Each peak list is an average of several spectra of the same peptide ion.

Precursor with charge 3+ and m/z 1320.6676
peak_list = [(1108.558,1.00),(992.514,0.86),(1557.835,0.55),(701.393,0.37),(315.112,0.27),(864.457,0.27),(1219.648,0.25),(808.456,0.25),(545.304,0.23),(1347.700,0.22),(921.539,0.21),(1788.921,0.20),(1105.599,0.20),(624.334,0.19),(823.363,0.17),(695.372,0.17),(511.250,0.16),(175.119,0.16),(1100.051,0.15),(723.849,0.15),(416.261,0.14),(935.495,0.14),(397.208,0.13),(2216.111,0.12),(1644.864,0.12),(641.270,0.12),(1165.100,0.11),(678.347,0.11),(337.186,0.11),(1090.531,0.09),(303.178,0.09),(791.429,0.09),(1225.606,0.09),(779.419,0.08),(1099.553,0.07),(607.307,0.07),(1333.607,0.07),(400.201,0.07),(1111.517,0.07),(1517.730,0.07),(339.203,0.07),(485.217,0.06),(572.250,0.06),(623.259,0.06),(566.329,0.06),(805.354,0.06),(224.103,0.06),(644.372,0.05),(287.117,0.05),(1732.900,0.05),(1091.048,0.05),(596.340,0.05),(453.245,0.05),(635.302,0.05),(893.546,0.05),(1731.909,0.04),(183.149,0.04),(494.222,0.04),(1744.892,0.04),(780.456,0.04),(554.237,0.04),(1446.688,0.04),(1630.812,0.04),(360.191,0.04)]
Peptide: YTLQEGMPGLEN(deam)LALIPGC(cam)IGSSPIQNIGAYGVELQR - almost certain
Mods: deamidation on N12 and carbamidomethylation on C19; Calculated mass: 3958.9809 Da
Fragment assignments:
175.12  y1
303.18  y2
315.11  int. PGC(cam)
339.20  int. PIQ
360.19  b3-H2O
397.21  int. PGLE
416.26  y3
453.25  int. PIQN
485.22  int. PGC(cam)IG
545.30  y4
566.33  int. PIQNI
572.25  int. PGC(cam)IGS
607.31  a5
635.30  b5
644.37  y5
701.39  y6
779.42  y14++
805.35  b7-H2O
823.36  b7
864.46  y7
935.50  y8
992.51  y9
1090.53  b10
1099.55  y21-H2O++
1100.05  y21-NH3++
1105.60  y10
1108.56  y21++
1165.10  y22++
1219.65  y11
1347.70  y12
1557.84  y14
1644.86  y15
1731.91  y16
1732.90  y16 13C
1744.89  b16
1788.92  y17
2216.11  y21

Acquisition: This one is from Escherichia coli. Which fragmentation method? HCD.